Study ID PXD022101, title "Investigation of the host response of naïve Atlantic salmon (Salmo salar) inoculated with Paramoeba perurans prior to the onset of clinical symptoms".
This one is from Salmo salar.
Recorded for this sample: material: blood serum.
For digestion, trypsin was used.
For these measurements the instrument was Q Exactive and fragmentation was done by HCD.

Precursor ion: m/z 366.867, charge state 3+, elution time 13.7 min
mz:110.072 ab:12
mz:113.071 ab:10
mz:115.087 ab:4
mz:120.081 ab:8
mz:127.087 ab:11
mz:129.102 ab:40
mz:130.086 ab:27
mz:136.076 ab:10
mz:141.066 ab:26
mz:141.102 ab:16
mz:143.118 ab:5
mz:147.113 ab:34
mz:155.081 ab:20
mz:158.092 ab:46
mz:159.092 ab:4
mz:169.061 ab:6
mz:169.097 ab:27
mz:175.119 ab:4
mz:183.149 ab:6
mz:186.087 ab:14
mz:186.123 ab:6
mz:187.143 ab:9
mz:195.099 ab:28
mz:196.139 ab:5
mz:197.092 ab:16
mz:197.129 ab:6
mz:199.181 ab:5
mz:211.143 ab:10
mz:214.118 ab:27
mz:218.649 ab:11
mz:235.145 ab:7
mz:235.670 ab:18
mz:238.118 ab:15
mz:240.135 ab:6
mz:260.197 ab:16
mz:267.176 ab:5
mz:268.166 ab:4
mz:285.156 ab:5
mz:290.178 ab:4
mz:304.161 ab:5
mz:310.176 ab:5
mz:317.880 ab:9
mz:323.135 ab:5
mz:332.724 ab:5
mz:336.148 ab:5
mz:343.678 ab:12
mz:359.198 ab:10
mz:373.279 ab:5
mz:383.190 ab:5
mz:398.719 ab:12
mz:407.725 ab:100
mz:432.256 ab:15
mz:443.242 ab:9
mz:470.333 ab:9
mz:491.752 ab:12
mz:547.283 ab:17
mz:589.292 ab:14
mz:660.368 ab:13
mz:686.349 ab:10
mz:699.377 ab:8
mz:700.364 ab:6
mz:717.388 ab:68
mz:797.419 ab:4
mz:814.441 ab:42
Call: VNAPGLDREK, firm, 99%
Modifications: none
Molecular formula: C46H79N15O16
Calculated mass: 1097.5829 Da
Intensity explained: 65%
Bond coverage: 7 of 9
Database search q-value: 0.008
Measured neutral mass: 1097.579 Da
Labelled peaks:
mz:110.072 ab:12 none
mz:113.071 ab:10 none
mz:115.087 ab:4 none
mz:120.081 ab:8 none
mz:127.087 ab:11 internal PG-CO
mz:129.102 ab:40 y1-H2O+
mz:130.086 ab:27 y1-NH3+
mz:136.076 ab:10 none
mz:141.066 ab:26 none
mz:141.102 ab:16 internal AP-CO
mz:143.118 ab:5 none
mz:147.113 ab:34 y1+
mz:155.081 ab:20 internal PG
mz:158.092 ab:46 internal NA-CO
mz:159.092 ab:4 none
mz:169.061 ab:6 none
mz:169.097 ab:27 internal AP
mz:175.119 ab:4 none
mz:183.149 ab:6 none
mz:186.087 ab:14 internal NA
mz:186.123 ab:6 a2+
mz:187.143 ab:9 none
mz:195.099 ab:28 none
mz:196.139 ab:5 none
mz:197.092 ab:16 b2-NH3+
mz:197.129 ab:6 none
mz:199.181 ab:5 none
mz:211.143 ab:10 none
mz:214.118 ab:27 b2+
mz:218.649 ab:11 none
mz:235.145 ab:7 none
mz:235.670 ab:18 none
mz:238.118 ab:15 none
mz:240.135 ab:6 none
mz:260.197 ab:16 none
mz:267.176 ab:5 none
mz:268.166 ab:4 internal PGL
mz:285.156 ab:5 b3+
mz:290.178 ab:4 none
mz:304.161 ab:5 none
mz:310.176 ab:5 none
mz:317.880 ab:9 none
mz:323.135 ab:5 none
mz:332.724 ab:5 none
mz:336.148 ab:5 none
mz:343.678 ab:12 none
mz:359.198 ab:10 y6++
mz:373.279 ab:5 none
mz:383.190 ab:5 internal PGLD
mz:398.719 ab:12 y7-H2O++
mz:407.725 ab:100 y7++
mz:432.256 ab:15 y3+
mz:443.242 ab:9 y8++
mz:470.333 ab:9 none
mz:491.752 ab:12 y9-NH3++
mz:547.283 ab:17 y4+
mz:589.292 ab:14 none
mz:660.368 ab:13 y5+
mz:686.349 ab:10 none
mz:699.377 ab:8 y6-H2O+
mz:700.364 ab:6 y6-NH3+
mz:717.388 ab:68 y6+
mz:797.419 ab:4 y7-NH3+
mz:814.441 ab:42 y7+